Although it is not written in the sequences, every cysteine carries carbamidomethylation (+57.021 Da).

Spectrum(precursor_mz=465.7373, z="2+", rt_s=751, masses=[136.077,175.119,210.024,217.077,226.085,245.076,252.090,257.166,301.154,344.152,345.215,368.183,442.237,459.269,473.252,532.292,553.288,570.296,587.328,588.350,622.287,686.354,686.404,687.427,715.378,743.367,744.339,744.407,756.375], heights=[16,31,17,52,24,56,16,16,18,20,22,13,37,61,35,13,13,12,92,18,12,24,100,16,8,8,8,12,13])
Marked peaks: {"y1": 175.119, "b2": 245.076, "b3": 344.152, "y4-NH3": 442.237, "y4": 459.269, "y5-NH3": 570.296, "y5": 587.328, "y6": 686.404}
Best candidate: DEVQNAVR (prob. 0.98)
Modifications: none
Molecular formula: C37H63N13O15
Precursor error: +3.6 ppm
Share of listed intensity explained: 52%
Bond coverage: 4 of 7
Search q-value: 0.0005
Taxon: Mus musculus
Observed mass: 929.460 Da
Order taken from the database: D1-E2, N5-V7

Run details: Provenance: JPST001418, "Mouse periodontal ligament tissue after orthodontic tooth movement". Material from Mus musculus was analysed. Recorded for this sample: strain: C57BL/6J; material: periodontal ligament, mesial side (compression); treatment: orthodontic tooth movement (Ni-Ti coil spring, 25 gf); time: 14 days. Peptides were generated by digestion with trypsin. Which instrument? TripleTOF 5600.